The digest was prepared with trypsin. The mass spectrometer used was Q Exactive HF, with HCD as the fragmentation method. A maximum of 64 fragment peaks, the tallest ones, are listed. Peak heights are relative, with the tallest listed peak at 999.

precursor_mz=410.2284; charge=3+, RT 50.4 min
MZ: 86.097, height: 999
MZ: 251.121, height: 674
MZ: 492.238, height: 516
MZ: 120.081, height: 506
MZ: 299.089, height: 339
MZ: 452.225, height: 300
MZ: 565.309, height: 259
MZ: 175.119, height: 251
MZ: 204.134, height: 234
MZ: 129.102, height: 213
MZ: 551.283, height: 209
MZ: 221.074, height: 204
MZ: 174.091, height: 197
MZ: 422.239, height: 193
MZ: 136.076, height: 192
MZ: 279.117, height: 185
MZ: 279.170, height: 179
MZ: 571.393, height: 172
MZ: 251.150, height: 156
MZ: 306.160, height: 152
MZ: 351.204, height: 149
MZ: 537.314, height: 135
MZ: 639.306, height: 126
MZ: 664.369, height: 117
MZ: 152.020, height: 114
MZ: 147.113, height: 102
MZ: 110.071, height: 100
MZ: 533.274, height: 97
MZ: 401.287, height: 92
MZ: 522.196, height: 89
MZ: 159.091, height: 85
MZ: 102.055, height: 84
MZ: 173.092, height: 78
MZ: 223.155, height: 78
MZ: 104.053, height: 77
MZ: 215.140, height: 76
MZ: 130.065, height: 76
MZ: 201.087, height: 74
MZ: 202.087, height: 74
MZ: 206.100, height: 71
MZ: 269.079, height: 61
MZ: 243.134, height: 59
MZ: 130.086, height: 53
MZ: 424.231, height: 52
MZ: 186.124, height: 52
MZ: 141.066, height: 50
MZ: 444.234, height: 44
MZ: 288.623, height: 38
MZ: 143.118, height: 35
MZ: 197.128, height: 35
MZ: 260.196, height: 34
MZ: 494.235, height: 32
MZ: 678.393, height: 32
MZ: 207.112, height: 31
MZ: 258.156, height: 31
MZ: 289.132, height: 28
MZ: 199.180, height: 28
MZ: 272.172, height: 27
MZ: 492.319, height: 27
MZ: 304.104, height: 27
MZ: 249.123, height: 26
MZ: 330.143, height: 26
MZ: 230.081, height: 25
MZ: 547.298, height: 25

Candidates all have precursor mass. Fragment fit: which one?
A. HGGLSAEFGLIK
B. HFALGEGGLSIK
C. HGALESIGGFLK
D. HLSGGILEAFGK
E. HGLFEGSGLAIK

D fits best.

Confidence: confident, 99%
Interpreted peaks:
immonium L/I 86.097
immonium E 102.055
immonium H 110.071
immonium F 120.081
y1-H2O 129.102
y1-NH3 130.086
y1 147.113
int EA-CO 173.092
y2-H2O 186.124
int EA 201.087
y2 204.134
int LE-CO 215.140
a2 223.155
int LE 243.134
b2 251.150
y3 351.204
y4 422.239
a5 424.231
b5 452.225
y5-H2O 533.274
a6 537.314
b6-H2O 547.298
y5 551.283
b6 565.309
y6 664.369
b7 678.393